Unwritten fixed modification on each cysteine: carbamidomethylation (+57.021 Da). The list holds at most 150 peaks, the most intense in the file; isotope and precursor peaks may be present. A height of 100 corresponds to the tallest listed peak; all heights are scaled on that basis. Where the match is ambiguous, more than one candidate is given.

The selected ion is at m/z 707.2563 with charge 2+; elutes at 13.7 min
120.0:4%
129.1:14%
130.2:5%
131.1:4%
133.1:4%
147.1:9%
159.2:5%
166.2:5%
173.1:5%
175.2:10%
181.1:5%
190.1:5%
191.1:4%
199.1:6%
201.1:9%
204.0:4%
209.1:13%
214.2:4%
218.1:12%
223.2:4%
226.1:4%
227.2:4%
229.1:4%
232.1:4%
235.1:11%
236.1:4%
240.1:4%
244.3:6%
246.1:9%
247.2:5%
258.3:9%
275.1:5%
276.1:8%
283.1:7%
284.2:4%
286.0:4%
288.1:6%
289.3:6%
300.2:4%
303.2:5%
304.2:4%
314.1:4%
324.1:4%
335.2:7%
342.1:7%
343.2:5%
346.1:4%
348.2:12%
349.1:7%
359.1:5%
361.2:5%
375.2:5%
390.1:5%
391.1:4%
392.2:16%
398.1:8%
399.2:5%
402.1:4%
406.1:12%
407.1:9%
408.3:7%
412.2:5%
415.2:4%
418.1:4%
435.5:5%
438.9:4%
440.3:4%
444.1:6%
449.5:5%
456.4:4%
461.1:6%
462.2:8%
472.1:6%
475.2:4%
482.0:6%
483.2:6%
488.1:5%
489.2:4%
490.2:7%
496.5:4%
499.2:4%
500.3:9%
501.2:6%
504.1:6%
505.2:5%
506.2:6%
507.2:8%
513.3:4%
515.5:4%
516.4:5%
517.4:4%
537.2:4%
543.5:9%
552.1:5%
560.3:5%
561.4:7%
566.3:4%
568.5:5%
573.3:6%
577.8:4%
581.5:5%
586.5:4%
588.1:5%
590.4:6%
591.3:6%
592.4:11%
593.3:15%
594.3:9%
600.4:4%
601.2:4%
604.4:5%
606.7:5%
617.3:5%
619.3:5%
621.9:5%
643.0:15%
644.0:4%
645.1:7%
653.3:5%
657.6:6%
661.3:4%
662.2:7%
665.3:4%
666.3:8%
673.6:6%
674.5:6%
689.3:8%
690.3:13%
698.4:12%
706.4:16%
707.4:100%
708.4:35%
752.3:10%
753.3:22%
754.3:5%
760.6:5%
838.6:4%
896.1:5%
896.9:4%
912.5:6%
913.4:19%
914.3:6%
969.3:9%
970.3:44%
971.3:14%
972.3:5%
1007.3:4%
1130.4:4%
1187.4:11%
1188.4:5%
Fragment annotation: -
ID: none found
Observed mass: 1412.498 Da

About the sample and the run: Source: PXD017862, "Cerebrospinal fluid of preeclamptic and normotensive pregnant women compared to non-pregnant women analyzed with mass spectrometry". Sample source (organism): Homo sapiens. The sample: material: cerebrospinal fluid. The proteins were cleaved with trypsin. Instrument used: Orbitrap Fusion Lumos. Fragmentation used: HCD. Fragment tolerance: 0.5 m/z.